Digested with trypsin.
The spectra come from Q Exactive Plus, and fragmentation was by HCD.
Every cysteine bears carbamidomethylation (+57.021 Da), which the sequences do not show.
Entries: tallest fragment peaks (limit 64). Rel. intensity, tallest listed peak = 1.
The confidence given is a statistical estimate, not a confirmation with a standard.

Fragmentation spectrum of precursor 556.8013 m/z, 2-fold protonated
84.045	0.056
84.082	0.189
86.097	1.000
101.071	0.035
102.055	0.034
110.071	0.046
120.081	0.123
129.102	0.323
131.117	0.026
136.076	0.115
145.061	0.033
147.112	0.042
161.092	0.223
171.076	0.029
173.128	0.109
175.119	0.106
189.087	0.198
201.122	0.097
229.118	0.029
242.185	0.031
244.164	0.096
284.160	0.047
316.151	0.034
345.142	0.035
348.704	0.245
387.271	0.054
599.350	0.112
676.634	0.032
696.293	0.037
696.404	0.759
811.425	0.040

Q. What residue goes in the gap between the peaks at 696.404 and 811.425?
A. It works out to 115.021, which fits aspartate (D) (residue mass 115.027).

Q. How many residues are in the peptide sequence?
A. A total of 10 residues.

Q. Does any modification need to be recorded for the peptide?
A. No reportable modification.

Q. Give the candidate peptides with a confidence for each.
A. TSIDPPDVIR (prob. 99%)

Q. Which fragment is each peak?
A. 86.10 -> immonium L/I, 696.40 -> y6, 348.70 -> y6^2, 161.09 -> a2, 189.09 -> b2, 599.35 -> y5, 173.13 -> int SI-CO, 175.12 -> y1, 201.12 -> int SI, 387.27 -> y3, 284.16 -> b3-H2O, 811.43 -> y7, 316.15 -> int SID, 229.12 -> int ID, 171.08 -> b2-H2O

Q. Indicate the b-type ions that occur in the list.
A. b2.

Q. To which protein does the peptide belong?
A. Conserved hypothetical membrane protein (CCNA_02451, A0A0H3CAP1), residues 168 to 177.

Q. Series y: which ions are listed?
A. y1, y3, y5, y6 and y7.